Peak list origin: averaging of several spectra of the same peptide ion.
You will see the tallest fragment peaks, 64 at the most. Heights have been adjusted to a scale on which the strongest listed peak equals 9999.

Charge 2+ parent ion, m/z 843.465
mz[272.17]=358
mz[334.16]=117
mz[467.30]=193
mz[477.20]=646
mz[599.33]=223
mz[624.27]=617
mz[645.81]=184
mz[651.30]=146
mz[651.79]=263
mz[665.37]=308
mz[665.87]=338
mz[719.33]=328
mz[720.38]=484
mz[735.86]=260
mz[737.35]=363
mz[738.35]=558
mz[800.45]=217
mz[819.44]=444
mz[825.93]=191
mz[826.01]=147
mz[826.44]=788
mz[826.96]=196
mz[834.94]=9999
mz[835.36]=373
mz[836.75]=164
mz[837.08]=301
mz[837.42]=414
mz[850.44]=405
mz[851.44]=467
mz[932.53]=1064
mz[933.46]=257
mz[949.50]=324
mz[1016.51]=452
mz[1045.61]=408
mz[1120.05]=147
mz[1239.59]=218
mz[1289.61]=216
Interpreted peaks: 720.38 [y7], 819.44 [y8 +V], 932.53 [y9 +L], 1045.61 [y10 +I], 665.37 [y12++ +HF], 477.20 [b4-NH3], 624.27 [b5-NH3], 737.35 [b6-NH3], 850.44 [b7-NH3], 949.50 [b8-NH3], 834.94 [parent-NH3++], 665.87 [y12++ iso1]
Hits:
* QVEHFILVTSLGTNK, probable
Modifications: none
Elemental formula: C76H124N20O23
Monoisotopic mass: 1684.9148 Da
Cleavages seen: 5 of 14
Stretches of unproven order: Q1-E3, H4-F5, T9-K15

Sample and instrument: Sample species: Zea mays. Peptides were fragmented with CID.